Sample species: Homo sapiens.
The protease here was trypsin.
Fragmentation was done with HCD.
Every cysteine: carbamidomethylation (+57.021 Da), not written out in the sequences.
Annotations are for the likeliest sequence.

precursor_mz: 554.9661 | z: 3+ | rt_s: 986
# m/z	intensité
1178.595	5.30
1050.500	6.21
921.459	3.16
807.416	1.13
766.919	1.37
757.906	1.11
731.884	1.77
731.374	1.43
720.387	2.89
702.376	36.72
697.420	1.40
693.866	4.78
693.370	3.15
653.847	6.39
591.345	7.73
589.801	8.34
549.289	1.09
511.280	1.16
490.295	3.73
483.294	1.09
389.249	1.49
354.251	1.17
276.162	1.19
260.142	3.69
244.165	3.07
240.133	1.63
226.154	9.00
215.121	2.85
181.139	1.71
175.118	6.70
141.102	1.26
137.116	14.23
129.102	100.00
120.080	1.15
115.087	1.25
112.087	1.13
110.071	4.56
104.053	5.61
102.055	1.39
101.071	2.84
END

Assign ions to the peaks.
[(102.055, "imm(E)"), (104.053, "imm(M)"), (112.087, "imm(R-NH3)"), (175.118, "y1+"), (226.154, "int(KP)"), (260.142, "b2+"), (276.162, "y2+"), (354.251, "int(KPK)"), (389.249, "y3+"), (483.294, "int(PKKE)"), (490.295, "y4+"), (511.280, "y13+++"), (549.289, "precursor-NH3+++"), (589.801, "y10++"), (591.345, "y5+"), (653.847, "y11++"), (693.370, "y12-H2O++"), (693.866, "y12-NH3++"), (702.376, "y12++"), (720.387, "y6+"), (757.906, "y13-NH3++"), (807.416, "y7+"), (921.459, "y8+"), (1050.500, "y9+"), (1178.595, "y10+")]

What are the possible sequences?
* MKPKKENSETTLTR | 99%